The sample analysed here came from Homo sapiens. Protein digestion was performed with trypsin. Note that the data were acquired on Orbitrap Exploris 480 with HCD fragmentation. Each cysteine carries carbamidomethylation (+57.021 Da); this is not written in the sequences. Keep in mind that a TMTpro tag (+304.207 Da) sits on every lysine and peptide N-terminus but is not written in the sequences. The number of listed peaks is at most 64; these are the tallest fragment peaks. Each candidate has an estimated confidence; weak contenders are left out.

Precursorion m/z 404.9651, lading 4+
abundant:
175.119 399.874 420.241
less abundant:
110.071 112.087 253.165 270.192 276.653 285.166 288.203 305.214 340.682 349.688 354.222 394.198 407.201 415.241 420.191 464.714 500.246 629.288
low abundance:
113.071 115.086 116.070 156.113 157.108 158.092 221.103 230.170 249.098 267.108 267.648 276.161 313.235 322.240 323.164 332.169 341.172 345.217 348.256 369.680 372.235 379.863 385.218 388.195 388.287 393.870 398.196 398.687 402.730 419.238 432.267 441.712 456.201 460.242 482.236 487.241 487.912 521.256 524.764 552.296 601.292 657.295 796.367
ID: DLRN(+0.98)DEHTRR (99%)
Mods: deamidation on N4 | Elemental formula: C59[13C]7H110N22[15N]2O23 | Theoretical neutral mass: 1615.8351 Da | Error: -2.4 ppm | Matched intensity: 72% | Backbone bonds with an ion: 7 of 9 | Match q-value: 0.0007 | From protein: Transforming protein RhoA (RHOA, P61586) | Residues the ladder does not order: L2-R3, T8-R9
Peak labels: {"y1": 175.119, "y3": 432.267, "y4 2+": 285.166, "y5 2+": 349.688, "y6 2+": 407.201, "y7 2+": 464.714, "y9 3+": 399.874, "b1": 420.241, "b3 2+": 345.217, "b4 2+": 402.730, "b5 2+": 460.242, "b6 2+": 524.764, "y1-H2O": 157.108, "y1-NH3": 158.092, "y3-NH3": 415.241, "y4-NH3": 552.296, "y4-H2O 2+": 276.161, "y4-NH3 2+": 276.653, "y5-H2O 2+": 340.682, "y5-NH3 2+": 341.172, "y6-NH3": 796.367, "y6-H2O 2+": 398.196, "y6-NH3 2+": 398.687, "y7-NH3 2+": 456.201, "EH-H2O internal": 249.098, "EH internal": 267.108, "LR internal": 270.192, "LRN(+0.98) internal": 385.218, "LRN(+0.98)D internal": 500.246, "immonium H": 110.071, "immonium R-NH3": 112.087, "tag ion": 305.214}